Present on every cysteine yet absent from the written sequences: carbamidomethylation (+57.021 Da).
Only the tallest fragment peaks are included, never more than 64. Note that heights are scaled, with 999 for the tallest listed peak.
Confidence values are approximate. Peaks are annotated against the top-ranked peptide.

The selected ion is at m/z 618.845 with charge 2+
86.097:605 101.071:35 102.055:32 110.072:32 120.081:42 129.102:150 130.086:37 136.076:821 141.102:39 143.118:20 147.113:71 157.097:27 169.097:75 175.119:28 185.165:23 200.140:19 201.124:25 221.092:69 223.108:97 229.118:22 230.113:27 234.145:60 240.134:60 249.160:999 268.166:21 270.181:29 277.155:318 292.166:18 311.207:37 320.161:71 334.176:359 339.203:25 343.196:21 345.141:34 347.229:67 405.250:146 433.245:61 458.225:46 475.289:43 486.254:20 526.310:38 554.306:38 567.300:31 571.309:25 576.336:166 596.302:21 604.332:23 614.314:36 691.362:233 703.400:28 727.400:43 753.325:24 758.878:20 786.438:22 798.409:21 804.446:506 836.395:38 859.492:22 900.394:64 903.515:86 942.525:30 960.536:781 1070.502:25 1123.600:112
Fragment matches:
147.113,y1 +K
234.145,y2 +S
347.229,y3 +L
475.289,y4 +Q
576.336,y5 +T
691.362,y6 +D
804.446,y7 +I
903.515,y8 +V
960.536,y9 +G
1123.600,y10 +Y
277.155,b2 +LY
334.176,b3 +G
433.245,b4 +V
129.102,y1-H2O
130.086,y1-NH3
786.438,y7-H2O
942.525,y9-H2O
249.160,a2
405.250,a4
157.097,GV internal
201.124,LS internal
221.092,YG internal
229.118,ID internal
230.113,TQ internal
270.181,GVI internal
320.161,YGV internal
343.196,TQL internal
345.141,DTQ internal
458.225,IDTQ internal
86.097,Imm-L/I
101.071,Imm-Q
136.076,Imm-Y
Peptide candidates: {"LYGVIDTQLSK": "secure, 99%"}
Modified residues: none; Molecular formula: C56H93N13O18; Calculated monoisotopic mass: 1235.6762 Da; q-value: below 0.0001; Protein's organism: Cupriavidus necator; Precursor neutral mass: 1235.675 Da
Further peaks fit a co-eluting peptide: RLDLEGNEAGVVSLADAK, charge 3, m/z 619.66; its peaks: y6 604.332, y7 703.400, b7 798.409, y9 859.492

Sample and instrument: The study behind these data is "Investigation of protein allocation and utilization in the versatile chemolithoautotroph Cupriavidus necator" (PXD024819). Sample origin: Cupriavidus necator H16. Sample details: strain: H16 (DSM 428); genome: GCA_000009285.2; material: whole cells; setting: chemostat steady state; medium: minimal medium, ammonium limitation (fructose carbon source); dilution rate: 0.25 per hour. Protease for the digest: trypsin. Mass spectrometer: Q Exactive HF. Fragmentation method: HCD.